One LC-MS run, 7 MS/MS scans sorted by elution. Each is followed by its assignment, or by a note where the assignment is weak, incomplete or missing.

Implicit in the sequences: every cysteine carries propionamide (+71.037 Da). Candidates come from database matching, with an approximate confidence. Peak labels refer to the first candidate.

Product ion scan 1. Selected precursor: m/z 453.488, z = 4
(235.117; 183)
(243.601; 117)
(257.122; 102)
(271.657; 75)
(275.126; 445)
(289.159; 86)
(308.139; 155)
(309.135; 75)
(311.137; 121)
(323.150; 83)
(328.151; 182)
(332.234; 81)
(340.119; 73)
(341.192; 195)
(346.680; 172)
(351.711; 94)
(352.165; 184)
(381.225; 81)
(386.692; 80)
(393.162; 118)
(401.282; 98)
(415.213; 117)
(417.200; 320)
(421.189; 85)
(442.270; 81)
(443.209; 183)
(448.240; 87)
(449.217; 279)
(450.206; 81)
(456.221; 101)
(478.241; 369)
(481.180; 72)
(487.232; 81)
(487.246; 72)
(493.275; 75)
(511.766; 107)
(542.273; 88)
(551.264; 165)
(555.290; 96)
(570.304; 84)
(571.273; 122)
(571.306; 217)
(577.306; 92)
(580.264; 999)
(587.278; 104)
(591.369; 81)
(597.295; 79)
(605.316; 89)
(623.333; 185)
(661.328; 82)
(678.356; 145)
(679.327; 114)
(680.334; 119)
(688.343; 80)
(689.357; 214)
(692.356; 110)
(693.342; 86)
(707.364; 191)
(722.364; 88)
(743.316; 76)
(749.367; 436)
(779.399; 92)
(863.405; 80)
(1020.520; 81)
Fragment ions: y3 +HGK at 341.192; y4 +D at 456.221; y5 +V at 555.290; y6 +H at 692.356; y6^2+ at 346.680; y7 +G at 749.367; y10 +GTI at 1020.520; b4 at 478.241; b5 +V at 577.306; b5^2+ at 289.159; b13^2+ at 678.356; internal HVN[Deamidated] at 352.165; internal PHVN[Deamidated] at 449.217
Putative IDs:
* DKPHVN[Deamidated]VGTIGHVDHGK (65%)
* DKPHVNVGTIGHVDHGK at M+1 (30%)
A deamidated peptide is hard to tell from a heavier isotope of the unmodified one.
Precursor neutral mass: 1809.923 Da

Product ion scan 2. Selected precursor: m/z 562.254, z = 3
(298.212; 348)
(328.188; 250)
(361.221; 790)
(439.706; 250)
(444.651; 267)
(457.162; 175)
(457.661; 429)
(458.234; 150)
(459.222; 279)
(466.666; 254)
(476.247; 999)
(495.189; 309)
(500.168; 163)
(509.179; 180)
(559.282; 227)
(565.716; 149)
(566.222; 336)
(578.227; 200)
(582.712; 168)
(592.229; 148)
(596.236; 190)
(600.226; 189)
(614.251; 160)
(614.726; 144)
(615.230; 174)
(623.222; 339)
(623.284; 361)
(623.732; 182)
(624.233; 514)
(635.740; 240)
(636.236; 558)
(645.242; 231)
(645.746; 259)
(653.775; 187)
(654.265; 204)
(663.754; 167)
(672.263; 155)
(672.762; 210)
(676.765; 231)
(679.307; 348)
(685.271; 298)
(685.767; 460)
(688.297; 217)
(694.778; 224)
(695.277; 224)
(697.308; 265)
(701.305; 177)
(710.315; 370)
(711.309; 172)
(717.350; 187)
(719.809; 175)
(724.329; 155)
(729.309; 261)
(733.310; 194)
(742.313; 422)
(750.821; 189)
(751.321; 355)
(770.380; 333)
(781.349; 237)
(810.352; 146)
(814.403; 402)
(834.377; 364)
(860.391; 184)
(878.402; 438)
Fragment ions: y3 +SVR at 361.221; y4 +D at 476.247; y5 +M[Oxidation] at 623.284; y6 +T at 724.329; y7 +G at 781.349; y8 +P at 878.402; y8^2+ at 439.706; y13^2+ at 750.821; b3 +AIL at 298.212; y4-18 at 458.234; y4-17 at 459.222; y5-64 at 559.282; y7-64 at 717.350; y8-64 at 814.403; y8-18 at 860.391; y10-18^2+ at 578.227; y11-18^2+ at 635.740; y11-17^2+ at 636.236; y12-18^2+ at 685.271; y12-17^2+ at 685.767; y13-17^2+ at 742.313; internal LVD at 328.188
Putative IDs:
* AILVDLEPGTM[Oxidation]DSVR with an iron(III) ion in place of three protons (+52.911 Da) (unlocalised) (90%)
Precursor neutral mass: 1683.740 Da

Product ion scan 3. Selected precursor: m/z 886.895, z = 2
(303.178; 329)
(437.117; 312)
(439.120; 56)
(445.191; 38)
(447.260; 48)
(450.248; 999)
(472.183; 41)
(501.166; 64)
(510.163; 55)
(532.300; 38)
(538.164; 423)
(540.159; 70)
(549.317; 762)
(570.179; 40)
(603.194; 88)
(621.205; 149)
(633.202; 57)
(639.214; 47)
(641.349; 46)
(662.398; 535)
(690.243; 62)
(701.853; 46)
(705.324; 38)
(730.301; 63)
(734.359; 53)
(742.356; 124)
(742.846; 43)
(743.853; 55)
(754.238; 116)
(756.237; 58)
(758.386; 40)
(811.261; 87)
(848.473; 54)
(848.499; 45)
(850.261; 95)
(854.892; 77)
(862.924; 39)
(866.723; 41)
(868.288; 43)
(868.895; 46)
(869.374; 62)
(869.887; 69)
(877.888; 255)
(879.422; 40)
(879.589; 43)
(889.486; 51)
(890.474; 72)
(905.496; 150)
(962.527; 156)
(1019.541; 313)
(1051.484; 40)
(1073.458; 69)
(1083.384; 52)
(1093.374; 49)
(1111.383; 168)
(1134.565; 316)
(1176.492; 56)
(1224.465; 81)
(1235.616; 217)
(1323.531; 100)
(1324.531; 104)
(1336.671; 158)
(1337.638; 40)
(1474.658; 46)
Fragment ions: y2 +QR at 303.178; y3 +F at 450.248; y4 +V at 549.317; y5 +I at 662.398; y6 +W at 848.473; y7 +G at 905.496; y8 +G at 962.527; y9 +G at 1019.541; y10 +D at 1134.565; y11 +T at 1235.616; y12 +T at 1336.671; y13^2+ +M[Oxidation] at 742.356; b3 +CDM[Oxidation] at 437.117; b4 +T at 538.164; b5 +T at 639.214; b6 +D at 754.238; b7 +G at 811.261; b8 +G at 868.288; b10 +GW at 1111.383; b11 +I at 1224.465; b12 +V at 1323.531; b5-18 at 621.205; b6-64 at 690.243; b8-18 at 850.261; b10-18 at 1093.374; a10 at 1083.384; prec-64^2+ at 854.892; prec-18^2+ at 877.888; b12 isotope at 1324.531
Putative IDs:
* CDM[Oxidation]TTDGGGWIVFQR (99%)
Modifications: oxidation on M3; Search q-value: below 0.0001; Precursor neutral mass: 1771.775 Da; Cleavage: one end was not made by the enzyme

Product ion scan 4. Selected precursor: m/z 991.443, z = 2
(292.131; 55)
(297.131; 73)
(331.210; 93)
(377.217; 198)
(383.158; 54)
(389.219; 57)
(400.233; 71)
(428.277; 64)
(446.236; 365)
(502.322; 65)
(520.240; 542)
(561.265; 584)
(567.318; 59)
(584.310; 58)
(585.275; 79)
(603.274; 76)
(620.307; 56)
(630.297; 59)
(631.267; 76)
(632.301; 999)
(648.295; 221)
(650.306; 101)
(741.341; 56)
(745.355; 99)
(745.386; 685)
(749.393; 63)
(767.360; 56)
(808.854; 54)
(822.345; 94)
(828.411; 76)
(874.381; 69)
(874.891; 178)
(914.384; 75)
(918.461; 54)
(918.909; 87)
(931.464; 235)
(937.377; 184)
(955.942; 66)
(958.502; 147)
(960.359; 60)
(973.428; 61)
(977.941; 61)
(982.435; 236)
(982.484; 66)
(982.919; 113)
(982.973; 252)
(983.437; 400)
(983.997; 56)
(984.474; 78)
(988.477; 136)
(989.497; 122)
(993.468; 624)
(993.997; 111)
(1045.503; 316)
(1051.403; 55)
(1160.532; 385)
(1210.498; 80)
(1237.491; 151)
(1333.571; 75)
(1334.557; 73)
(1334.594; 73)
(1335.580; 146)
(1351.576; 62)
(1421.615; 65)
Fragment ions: y3 +S[Formyl]VR at 389.219; y4 +G at 446.236; y5 +D at 561.265; y6 +A at 632.301; y7 +L at 745.386; y8 +W at 931.464; y9 +G at 988.477; y10 +G at 1045.503; y11 +D at 1160.532; y12 +C at 1334.594; y16^2+ at 874.381; b3 +FSG at 292.131; b5 +LD at 520.240; b6 +Q at 648.295; b7 +C at 822.345; b8 +D at 937.377; b10 +GG at 1051.403; b11 +W at 1237.491; b13 +LA at 1421.615; b6-18 at 630.297; b6-17 at 631.267; b12-17 at 1333.571; a6 at 620.307; prec-18^2+ at 982.435; prec-17^2+ at 982.919
Putative IDs:
* FSGLDQCDGGWLADGS[Formyl]VR (85%)
Modifications: formylation on S16; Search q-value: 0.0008; Precursor neutral mass: 1980.871 Da

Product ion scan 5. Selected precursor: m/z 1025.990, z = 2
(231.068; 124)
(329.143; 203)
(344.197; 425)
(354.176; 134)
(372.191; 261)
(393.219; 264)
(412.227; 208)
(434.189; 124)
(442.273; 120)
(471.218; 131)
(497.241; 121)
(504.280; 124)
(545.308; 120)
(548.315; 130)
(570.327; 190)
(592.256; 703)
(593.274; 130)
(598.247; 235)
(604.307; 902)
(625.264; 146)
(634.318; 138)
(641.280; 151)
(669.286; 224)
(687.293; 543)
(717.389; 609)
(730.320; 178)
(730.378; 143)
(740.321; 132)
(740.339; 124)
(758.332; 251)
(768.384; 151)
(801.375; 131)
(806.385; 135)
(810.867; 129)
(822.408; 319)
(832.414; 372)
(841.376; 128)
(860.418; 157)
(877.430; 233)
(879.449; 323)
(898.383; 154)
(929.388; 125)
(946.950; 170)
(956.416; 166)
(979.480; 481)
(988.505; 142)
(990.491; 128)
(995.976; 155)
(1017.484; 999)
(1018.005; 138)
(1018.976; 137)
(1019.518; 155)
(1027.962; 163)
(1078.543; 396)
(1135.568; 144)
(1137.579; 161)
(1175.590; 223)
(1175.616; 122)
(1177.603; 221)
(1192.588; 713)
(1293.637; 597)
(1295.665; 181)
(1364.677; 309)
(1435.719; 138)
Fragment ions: y5 at 604.307; y6 +I at 717.389; y7 +D at 832.414; y8 +F at 979.480; y9 +V at 1078.543; y10 +G at 1135.568; y11 +G at 1192.588; y12 +T at 1293.637; y13 +A at 1364.677; y14 +A at 1435.719; y19^2+ at 946.950; b5 at 372.191; b8 +DT[Formyl]A at 687.293; b9 +A at 758.332; b5-18 at 354.176; b7-18 at 598.247; b8-18 at 669.286; b9-18 at 740.321; b10-18 at 841.376; b11-18 at 898.383; prec-17^2+ at 1017.484; internal GGVD at 329.143
Putative IDs:
* GTGGVDT[Formyl]AATGGVFDISNLDR (85%)
Modifications: formylation on T7; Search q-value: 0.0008; Precursor neutral mass: 2049.965 Da

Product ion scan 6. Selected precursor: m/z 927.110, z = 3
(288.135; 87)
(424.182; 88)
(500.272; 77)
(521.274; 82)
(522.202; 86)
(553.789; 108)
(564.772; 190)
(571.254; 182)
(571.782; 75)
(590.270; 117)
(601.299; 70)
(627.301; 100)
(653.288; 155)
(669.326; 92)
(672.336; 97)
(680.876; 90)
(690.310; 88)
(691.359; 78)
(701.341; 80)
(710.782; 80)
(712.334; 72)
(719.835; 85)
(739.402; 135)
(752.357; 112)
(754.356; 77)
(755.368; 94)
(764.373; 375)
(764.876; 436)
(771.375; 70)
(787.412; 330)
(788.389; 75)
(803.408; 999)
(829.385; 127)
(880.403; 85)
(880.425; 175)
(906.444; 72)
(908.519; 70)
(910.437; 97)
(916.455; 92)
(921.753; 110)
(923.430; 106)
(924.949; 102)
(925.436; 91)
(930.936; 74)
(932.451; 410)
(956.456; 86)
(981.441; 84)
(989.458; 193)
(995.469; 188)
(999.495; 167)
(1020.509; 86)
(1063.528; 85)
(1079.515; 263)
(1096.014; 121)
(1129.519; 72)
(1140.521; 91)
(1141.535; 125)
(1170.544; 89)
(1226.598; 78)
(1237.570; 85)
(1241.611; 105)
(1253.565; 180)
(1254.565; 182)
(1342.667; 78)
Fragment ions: y7 at 787.412; y8 +E at 916.455; y9 +F at 1063.528; y10 +C at 1237.570; y12^2+ +N[Deamidated]A at 712.334; b10^2+ at 571.782; b16^2+ at 932.451; y16-18^2+ at 910.437; b8-17 at 925.436; b16-18^2+ at 923.430; b20-17^2+ at 1129.519
Putative IDs:
* AYHEQLTVAEITN[Deamidated]ACFEPANQMVK (35%)
* AYHEQLTVAEITNACFEPANQMVK at M+1 (20%)
A deamidated peptide is hard to tell from a heavier isotope of the unmodified one.
Precursor neutral mass: 2778.308 Da

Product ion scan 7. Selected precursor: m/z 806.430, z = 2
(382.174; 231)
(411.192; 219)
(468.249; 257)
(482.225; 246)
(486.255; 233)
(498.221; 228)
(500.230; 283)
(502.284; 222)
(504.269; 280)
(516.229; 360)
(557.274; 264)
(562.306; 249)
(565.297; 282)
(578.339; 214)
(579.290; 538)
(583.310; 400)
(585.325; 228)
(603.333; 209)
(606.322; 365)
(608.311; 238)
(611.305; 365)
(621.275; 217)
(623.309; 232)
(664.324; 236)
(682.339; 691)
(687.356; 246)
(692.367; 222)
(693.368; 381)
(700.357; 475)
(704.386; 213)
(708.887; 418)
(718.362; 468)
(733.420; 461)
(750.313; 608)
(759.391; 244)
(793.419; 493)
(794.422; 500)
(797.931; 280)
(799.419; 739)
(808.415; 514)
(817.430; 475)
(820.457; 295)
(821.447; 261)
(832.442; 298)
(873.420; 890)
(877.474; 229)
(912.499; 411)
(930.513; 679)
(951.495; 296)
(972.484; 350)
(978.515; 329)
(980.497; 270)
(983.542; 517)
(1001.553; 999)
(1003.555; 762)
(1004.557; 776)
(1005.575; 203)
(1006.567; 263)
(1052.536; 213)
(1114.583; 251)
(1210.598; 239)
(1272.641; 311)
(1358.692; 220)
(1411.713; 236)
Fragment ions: y4 at 504.269; y5 +V at 603.333; y6 +D at 718.362; y7 +V at 817.430; y8 +L at 930.513; y9 +A at 1001.553; y12 +DEL at 1358.692; b5 at 498.221; b6 +L at 611.305; b7 +A at 682.339; y4-18 at 486.255; y5-18 at 585.325; y6-18 at 700.357; y7-18 at 799.419; y8-18 at 912.499; y9-18 at 983.542; b7-18 at 664.324; a6 at 583.310
Putative IDs:
* S[Dehydrated]LADELALVDVLEDK (45%)
* SLAD[Dehydrated]ELALVDVLEDK (15%)
* SLADE[Dehydrated]LALVDVLEDK (15%)
The doubt is over which residue is modified.
Precursor neutral mass: 1610.845 Da

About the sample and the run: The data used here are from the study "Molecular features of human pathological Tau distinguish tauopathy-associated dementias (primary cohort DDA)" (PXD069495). Source species: Homo sapiens. Sample details: material: cerebral cortex; clinical group: chronic traumatic encephalopathy; extract: sarkosyl-insoluble fraction. Peptides were produced with trypsin as the protease. Spectrometer: timsTOF Pro.